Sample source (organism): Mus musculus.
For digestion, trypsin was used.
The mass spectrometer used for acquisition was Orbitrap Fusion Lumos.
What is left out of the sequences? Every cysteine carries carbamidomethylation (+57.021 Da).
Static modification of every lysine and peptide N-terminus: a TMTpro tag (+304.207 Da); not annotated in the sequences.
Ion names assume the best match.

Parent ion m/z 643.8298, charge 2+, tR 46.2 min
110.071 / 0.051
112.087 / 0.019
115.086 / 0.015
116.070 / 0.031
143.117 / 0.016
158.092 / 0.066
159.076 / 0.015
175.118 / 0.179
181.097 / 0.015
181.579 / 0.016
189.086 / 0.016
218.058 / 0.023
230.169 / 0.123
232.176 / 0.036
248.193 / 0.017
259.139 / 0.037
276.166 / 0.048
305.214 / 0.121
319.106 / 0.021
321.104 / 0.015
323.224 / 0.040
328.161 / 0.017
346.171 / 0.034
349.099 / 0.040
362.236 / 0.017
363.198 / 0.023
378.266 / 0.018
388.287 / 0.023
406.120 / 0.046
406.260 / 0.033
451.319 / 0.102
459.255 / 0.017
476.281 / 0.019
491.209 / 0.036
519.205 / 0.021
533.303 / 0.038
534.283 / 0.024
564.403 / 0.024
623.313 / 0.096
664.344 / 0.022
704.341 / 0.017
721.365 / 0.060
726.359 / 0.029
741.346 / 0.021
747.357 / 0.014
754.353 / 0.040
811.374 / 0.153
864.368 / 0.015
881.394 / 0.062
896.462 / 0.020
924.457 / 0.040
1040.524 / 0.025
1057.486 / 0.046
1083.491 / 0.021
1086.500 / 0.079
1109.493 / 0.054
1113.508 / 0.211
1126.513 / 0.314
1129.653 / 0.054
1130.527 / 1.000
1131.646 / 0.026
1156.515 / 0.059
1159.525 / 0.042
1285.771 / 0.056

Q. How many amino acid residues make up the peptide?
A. It has 9 residues.

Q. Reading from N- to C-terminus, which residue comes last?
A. That is arginine (R).

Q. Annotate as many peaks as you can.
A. y1 (175.118); y2 (276.166); y3 (363.198); y4 (476.281); y5 (533.303); y6 (664.344); y7 (721.365); y8 (881.394); b1 (406.260); b3 (623.313); b4 (754.353); b5 (811.374); b6 (924.457); y1-NH3 (158.092); y2-NH3 (259.139); y3-NH3 (346.171); y4-NH3 (459.255); y7-NH3 (704.341); y8-NH3 (864.368); a1 (378.266); a4 (726.359); a6 (896.462); CGM internal (349.099); CGMG internal (406.120); imm. R-NH3 (112.087); tag ion (305.214)

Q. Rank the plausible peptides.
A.
1. TCGMGISTR [99%]

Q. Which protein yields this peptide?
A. CCN family member 2 (Ccn2, P29268), residues 211 to 219.